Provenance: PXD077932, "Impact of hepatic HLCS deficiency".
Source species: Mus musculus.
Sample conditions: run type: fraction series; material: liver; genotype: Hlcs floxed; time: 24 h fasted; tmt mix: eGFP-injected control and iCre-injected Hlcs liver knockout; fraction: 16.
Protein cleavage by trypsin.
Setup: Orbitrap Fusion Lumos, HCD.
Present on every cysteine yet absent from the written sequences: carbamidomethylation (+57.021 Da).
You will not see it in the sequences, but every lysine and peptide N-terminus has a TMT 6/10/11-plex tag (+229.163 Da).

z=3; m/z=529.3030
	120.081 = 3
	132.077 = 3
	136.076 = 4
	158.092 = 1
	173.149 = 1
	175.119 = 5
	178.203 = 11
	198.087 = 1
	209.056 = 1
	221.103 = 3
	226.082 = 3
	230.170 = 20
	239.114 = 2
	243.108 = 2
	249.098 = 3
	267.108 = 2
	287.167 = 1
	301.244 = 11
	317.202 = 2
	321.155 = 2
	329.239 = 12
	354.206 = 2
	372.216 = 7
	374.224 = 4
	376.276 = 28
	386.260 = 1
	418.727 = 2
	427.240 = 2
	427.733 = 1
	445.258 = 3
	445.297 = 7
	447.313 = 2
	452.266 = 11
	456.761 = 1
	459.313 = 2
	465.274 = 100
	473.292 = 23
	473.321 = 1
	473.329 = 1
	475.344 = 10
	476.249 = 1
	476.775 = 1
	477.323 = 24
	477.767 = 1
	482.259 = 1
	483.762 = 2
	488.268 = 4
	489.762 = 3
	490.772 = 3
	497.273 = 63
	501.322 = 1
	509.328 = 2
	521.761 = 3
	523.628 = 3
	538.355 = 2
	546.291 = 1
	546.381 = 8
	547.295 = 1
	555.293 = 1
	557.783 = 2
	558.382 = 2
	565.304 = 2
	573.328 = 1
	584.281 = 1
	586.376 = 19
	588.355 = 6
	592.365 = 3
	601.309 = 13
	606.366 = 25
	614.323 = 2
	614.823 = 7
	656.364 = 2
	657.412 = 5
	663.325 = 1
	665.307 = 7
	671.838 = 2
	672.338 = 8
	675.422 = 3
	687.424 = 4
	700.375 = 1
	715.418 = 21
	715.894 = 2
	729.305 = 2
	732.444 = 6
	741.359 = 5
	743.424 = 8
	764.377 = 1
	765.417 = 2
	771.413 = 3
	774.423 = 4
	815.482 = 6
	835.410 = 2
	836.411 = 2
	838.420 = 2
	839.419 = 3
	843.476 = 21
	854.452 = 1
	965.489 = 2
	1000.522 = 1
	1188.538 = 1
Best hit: SGVIEQHETK
Posterior probability: 99%
Modified residues: only the fixed ones
Molecular formula: C63[13C]8H118N16[15N]2O22
Theoretical neutral mass: 1584.8877 Da
Mass error: -0.3 ppm
Bonds covered: 9 of 9
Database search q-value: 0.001
Source protein: Succinyl-CoA:glutarate CoA-transferase (Sugct, Q7TNE1)
Species: Mus musculus
Observed mass: 1584.887 Da
Peptide ends: one end was not made by the enzyme
Matched peaks:
- 230.17: tag ion
- 317.20: b1
- 372.22: y4²⁺
- 374.22: b2
- 376.28: y1
- 427.24: y5-H2O²⁺
- 427.73: y5-NH3²⁺
- 445.30: a3
- 459.31: y2-H2O
- 473.29: b3
- 477.32: y2
- 482.26: b7-NH3²⁺
- 490.77: b7²⁺
- 523.63: parent-NH3³⁺
- 546.29: b8-H2O²⁺
- 555.29: b8²⁺
- 558.38: a4
- 586.38: b4
- 588.36: y3-H2O
- 606.37: y3
- 687.42: a5
- 715.42: b5
- 743.42: y4
- 815.48: a6
- 843.48: b6
- 854.45: y5-NH3
- 1000.52: y6